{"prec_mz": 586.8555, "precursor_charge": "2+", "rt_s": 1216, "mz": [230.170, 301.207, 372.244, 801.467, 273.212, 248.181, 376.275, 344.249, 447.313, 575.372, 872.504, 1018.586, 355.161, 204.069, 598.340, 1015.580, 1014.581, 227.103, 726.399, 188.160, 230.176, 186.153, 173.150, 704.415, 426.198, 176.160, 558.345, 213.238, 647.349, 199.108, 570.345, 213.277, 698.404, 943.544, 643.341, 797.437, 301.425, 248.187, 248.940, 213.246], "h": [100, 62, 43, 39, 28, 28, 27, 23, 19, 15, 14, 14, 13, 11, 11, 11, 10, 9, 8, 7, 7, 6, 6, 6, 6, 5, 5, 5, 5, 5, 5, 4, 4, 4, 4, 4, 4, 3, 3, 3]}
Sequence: [+229.1629]-AAPEQAK[+229.1629] (99%)
Modified residues: a TMT 6/10/11-plex tag on the N-terminus and a TMT 6/10/11-plex tag on K7 | Molecular formula: C46[13C]8H91N11[15N]2O15 | Calculated mass: 1171.6967 Da | Matched intensity: 76% | Cleavages seen: 6 of 6 | Order not fixed by the main ion series: none
Annotated peaks: 199.108 (int PE-28); 227.103 (int PE); 230.170 (tag ion); 273.212 (a1); 301.207 (b1); 344.249 (a2); 355.161 (int PEQ); 372.244 (b2); 376.275 (y1); 426.198 (int APEQ); 447.313 (y2); 558.345 (y3-17); 570.345 (a4); 575.372 (y3); 598.340 (b4); 698.404 (a5); 704.415 (y4); 726.399 (b5); 797.437 (b6); 801.467 (y5); 872.504 (y6)

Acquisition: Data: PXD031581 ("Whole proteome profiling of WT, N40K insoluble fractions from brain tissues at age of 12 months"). The biological source of the sample is Mus musculus. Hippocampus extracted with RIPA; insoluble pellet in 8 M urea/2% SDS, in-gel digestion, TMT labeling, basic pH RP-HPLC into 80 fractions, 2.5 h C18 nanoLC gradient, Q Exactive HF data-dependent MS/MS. The sample: run type: fraction series; material: hippocampus; time: 12 months of age; extract: RIPA-insoluble fraction (8 M urea, 2% SDS); tmt mix: wild type and N40K transgenic; fraction: 34. Digestion was done with trypsin. Run on Q Exactive HF, fragmented with HCD.